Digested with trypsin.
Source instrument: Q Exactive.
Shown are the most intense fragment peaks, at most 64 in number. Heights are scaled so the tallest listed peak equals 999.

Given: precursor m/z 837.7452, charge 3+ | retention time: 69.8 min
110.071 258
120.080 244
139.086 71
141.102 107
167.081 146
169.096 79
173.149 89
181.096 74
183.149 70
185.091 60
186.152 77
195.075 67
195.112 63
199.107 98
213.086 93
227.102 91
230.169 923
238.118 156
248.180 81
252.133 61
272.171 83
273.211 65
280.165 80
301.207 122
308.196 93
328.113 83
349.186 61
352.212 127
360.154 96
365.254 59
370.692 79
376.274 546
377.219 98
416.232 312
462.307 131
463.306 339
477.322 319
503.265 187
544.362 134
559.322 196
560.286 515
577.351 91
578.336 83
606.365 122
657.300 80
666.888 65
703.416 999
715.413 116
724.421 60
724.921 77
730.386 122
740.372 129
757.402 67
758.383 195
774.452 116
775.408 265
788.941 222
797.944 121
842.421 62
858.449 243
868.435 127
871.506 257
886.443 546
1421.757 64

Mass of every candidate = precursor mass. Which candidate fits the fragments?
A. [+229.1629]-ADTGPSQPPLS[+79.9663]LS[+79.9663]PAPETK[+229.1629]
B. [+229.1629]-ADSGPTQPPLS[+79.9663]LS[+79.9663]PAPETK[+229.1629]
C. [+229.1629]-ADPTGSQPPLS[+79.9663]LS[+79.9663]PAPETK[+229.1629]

B, sequence [+229.1629]-ADSGPTQPPLS[+79.9663]LS[+79.9663]PAPETK[+229.1629]. How many b and y ions match? 11 for A, 13 for B and 11 for C.

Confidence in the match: secure
Peak assignments:
y1	376.27
y2	477.32
y3	606.37
y4	703.42
y4++	352.21
y5	774.45
y6	871.51
b1	301.21
b2	416.23
b3	503.27
b4	560.29
b6	758.38
b7	886.44
b6-H2O	740.37
b7-H2O	868.44
a1	273.21
a6	730.39
a7	858.45
int. PA-CO	141.10
int. PA	169.10
int. PT-H2O	181.10
int. PP	195.11
int. PT	199.11
int. PE	227.10
int. PPL	308.20
intact tag	230.17